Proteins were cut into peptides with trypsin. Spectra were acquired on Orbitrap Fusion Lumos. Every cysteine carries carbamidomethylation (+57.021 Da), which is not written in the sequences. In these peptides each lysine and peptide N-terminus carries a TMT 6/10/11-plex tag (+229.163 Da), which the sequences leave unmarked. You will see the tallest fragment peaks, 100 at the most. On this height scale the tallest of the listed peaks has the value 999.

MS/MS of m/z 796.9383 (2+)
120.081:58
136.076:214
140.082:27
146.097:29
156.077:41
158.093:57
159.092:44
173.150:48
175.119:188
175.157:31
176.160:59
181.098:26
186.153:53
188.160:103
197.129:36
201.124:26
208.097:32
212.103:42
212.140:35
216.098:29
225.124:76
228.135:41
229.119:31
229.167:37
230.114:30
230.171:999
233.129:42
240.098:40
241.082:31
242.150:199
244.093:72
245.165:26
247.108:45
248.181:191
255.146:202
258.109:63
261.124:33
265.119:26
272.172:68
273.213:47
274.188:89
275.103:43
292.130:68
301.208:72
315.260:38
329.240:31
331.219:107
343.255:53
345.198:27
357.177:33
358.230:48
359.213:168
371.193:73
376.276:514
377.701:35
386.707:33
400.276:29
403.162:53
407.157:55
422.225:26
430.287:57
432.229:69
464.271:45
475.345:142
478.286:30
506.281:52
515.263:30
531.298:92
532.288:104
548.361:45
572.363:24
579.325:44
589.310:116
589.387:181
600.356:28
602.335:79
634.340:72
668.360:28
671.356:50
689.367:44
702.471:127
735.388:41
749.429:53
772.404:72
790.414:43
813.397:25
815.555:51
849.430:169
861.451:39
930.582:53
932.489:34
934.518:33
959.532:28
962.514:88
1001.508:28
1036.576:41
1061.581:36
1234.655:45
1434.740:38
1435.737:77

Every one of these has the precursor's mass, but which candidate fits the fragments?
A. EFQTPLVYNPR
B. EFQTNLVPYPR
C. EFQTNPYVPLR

Candidate B, EFQTNLVPYPR.

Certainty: high
Ions assigned: y1 175.119, y2 272.172, y4 532.288, y8 959.532, y10 1234.655, b1 359.213, b2 506.281, b3 634.340, b4 735.388, b5 849.430, b6 962.514, b7 1061.581, y1-NH3 158.093, y2-NH3 255.146, y4-NH3 515.263, a1 331.219, a2 478.286, a6 934.518, immonium F 120.081, immonium Y 136.076, intact tag 230.171